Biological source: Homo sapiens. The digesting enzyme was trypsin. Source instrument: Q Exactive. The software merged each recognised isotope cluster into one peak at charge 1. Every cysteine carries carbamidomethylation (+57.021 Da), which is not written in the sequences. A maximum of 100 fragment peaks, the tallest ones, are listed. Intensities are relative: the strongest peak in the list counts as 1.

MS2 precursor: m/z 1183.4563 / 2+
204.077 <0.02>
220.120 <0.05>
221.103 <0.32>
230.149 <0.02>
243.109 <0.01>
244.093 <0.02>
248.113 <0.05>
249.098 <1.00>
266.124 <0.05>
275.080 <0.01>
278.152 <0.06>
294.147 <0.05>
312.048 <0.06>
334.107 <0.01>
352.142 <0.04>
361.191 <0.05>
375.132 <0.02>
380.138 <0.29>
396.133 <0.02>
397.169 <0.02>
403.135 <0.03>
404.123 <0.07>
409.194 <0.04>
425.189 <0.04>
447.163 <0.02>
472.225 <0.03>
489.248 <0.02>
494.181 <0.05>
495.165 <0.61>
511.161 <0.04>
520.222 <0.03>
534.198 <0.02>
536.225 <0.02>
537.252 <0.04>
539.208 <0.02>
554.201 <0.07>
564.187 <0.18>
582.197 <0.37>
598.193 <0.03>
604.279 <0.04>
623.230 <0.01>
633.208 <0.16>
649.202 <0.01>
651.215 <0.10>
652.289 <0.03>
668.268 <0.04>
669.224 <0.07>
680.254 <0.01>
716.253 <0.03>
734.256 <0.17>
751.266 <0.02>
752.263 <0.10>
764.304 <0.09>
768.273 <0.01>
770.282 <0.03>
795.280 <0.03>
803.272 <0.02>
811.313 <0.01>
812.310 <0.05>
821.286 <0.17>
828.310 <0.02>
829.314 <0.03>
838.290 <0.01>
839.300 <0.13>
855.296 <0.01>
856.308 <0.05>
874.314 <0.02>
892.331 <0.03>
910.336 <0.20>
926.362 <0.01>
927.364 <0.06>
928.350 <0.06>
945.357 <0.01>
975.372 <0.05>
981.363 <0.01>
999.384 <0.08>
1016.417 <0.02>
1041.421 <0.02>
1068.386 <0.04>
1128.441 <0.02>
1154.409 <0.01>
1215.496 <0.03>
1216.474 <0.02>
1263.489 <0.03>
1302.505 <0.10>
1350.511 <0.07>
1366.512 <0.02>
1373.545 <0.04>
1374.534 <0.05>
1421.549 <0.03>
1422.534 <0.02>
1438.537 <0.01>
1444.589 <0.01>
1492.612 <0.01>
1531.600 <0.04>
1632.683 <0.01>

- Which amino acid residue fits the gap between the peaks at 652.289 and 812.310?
  The gap amounts to 160.021; the matching residue is cysteine (C) with carbamidomethylation at residue mass 160.031.

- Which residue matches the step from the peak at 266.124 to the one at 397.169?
  A residue mass of 131.040, that of methionine (M), matches the observed gap of 131.045.

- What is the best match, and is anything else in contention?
    QHMDSSTSAASSSNYCN[Deamidated]QMMK (95%)

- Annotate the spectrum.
  244.093	int. N[Deamidated]Q
248.113	b2-H2O
249.098	b2-NH3
266.124	b2
278.152	y2
334.107	int. MDS
375.132	int. N[Deamidated]QM
380.138	b3-NH3
397.169	b3
404.123	int. CN[Deamidated]Q
409.194	y3
494.181	b4-H2O
495.165	b4-NH3
520.222	y4-NH3
537.252	y4
582.197	b5-NH3
623.230	y10-H2O^2
652.289	y5
669.224	b6-NH3
770.282	b7-NH3
795.280	y6-NH3
812.310	y6
856.308	b8-H2O
927.364	b9-H2O
928.350	b9-NH3
945.357	b9
975.372	y7
999.384	b10-NH3
1016.417	b10
1263.489	y10
1350.511	y11
1373.545	b14-H2O
1374.534	b14-NH3
1421.549	y12
1492.612	y13

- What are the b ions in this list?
  b2, b3, b9 and b10.

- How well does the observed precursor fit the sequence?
  With a calculated m/z of 1183.4612, the error comes to -4.2 ppm.